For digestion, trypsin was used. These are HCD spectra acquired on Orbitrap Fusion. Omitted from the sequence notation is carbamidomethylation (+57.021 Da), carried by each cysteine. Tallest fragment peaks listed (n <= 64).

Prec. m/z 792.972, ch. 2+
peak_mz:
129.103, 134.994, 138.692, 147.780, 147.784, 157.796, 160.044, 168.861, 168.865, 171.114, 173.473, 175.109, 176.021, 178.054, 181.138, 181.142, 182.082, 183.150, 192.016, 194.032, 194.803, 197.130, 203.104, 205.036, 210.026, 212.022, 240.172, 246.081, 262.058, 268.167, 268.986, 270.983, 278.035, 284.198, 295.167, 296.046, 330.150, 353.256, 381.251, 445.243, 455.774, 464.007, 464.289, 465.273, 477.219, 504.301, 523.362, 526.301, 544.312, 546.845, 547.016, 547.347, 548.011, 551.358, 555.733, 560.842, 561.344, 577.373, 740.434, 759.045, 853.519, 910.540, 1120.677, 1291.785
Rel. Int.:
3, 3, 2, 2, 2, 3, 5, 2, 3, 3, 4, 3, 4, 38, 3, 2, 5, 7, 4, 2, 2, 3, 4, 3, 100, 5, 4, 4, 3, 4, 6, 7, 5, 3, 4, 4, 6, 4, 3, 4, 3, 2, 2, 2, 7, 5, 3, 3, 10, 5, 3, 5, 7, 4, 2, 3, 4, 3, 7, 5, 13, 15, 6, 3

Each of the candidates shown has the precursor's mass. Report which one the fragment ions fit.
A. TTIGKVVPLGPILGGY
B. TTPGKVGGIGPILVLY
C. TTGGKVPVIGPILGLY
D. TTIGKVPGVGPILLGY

Answer C: TTGGKVPVIGPILGLY.

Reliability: 99%
Interpreted peaks: 182.082 (y1 +Y), 295.167 (y2 +L), 465.273 (y4 +LG), 203.104 (b2 +TT), 445.243 (b5 +GGK), 544.312 (b6 +V), 740.434 (b8 +PV), 853.519 (b9 +I), 910.540 (b10 +G), 455.774 (b10++), 504.301 (b11++ +P), 1120.677 (b12 +I), 560.842 (b12++), 526.301 (b6-H2O), 175.109 (a2), 268.167 (int. IGP), 284.198 (int. ILG), 381.251 (int. IGPI), 464.289 (int. PVIGP), 577.373 (int. PVIGPI), 561.344 (b12++ 13C)